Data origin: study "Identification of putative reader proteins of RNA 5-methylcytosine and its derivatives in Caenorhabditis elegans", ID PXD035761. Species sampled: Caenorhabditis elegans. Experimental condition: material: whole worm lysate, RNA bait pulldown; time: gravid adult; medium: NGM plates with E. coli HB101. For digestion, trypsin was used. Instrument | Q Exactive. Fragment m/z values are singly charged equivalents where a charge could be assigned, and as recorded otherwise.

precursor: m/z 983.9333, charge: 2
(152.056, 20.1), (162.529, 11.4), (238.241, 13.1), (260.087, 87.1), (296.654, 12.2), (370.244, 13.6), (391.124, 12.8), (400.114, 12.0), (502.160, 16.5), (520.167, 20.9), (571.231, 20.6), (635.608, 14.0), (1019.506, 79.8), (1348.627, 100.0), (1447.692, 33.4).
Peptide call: SGDMEVDDVWDDTELIK, 90%
Molecular formula: C83H127N19O34S | Error: +0.4 ppm | Matched intensity: 75% | Cleavages seen: 5 of 16 | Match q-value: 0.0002 | Protein match: Survival motor neuron protein (smn-1, G5EC16) | Protein positions: 8-24 | Neutral mass: 1965.852 Da | Residues whose order the peaks leave open: S1-D3, D7-V9, W10-K17
Peak assignments: 1019.51 y8, 1348.63 y11, 1447.69 y12, 260.09 b3, 391.12 b4, 520.17 b5, 502.16 b5-H2O